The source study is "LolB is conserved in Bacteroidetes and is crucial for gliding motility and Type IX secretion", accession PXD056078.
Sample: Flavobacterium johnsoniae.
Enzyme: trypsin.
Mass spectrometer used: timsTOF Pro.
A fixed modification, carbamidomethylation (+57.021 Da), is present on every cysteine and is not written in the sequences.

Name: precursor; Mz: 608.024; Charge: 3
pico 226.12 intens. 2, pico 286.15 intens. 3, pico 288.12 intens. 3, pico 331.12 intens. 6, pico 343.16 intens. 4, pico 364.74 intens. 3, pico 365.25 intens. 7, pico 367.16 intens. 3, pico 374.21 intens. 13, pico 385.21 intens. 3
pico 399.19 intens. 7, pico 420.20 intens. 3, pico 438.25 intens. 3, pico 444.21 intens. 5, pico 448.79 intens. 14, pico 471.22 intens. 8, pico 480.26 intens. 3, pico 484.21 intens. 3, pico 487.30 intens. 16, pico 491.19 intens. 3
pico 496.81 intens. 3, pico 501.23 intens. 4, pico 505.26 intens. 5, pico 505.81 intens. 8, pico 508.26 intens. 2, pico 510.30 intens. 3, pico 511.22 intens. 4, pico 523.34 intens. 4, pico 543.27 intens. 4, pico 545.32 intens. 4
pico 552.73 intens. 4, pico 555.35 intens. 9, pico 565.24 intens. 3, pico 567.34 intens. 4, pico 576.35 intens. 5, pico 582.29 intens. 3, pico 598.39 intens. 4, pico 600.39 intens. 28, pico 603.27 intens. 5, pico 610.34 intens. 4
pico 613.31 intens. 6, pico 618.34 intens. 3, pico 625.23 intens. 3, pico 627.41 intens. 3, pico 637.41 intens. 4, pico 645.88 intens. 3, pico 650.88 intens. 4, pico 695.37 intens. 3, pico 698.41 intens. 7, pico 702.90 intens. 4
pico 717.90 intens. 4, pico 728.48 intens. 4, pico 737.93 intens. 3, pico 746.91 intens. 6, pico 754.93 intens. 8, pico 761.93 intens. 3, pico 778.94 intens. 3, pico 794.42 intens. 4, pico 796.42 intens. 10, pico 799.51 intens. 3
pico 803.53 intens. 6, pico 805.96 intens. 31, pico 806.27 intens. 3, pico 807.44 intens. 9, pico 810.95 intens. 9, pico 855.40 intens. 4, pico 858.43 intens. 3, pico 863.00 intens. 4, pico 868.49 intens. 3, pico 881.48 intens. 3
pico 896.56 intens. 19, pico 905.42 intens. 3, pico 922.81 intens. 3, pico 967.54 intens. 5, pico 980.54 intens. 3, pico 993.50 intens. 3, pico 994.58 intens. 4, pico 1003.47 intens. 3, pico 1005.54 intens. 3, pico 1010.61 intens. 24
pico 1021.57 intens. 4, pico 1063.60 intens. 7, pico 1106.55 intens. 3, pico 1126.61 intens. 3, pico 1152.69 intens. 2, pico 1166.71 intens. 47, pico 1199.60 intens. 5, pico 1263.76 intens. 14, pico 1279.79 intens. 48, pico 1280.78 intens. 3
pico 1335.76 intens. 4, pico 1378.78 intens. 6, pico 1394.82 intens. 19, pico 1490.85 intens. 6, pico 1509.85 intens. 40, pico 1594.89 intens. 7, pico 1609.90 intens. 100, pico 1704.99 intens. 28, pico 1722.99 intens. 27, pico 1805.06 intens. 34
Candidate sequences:
1) VLTNDLGVNPAKLIAAGR (very high)
Modifications: none | Formula: C80H140N24O24 | Intensity explained: 53% | Bond coverage: 14 of 17 | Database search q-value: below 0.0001 | Neutral mass: 1821.050 Da
Identified fragments: 286.15: y3-NH3 | 343.16: NDL internal | 364.74: y7(2+) | 374.21: y4 | 385.21: DLGV internal | 444.21: LTND internal | 448.79: y9(2+) | 487.30: y5 | 505.81: y10(2+) | 543.27: b5 | 555.35: y11(2+) | 600.39: y6 | 695.37: b7-H2O | 728.48: y7 | 754.93: y15(2+) | 799.51: y8 | 896.56: y9 | 1005.54: b10-H2O | 1010.61: y10 | 1166.71: y12 | 1279.79: y13 | 1335.76: b13 | 1394.82: y14 | 1490.85: y15-H2O | 1609.90: y16 | 1704.99: y17-H2O | 1722.99: y17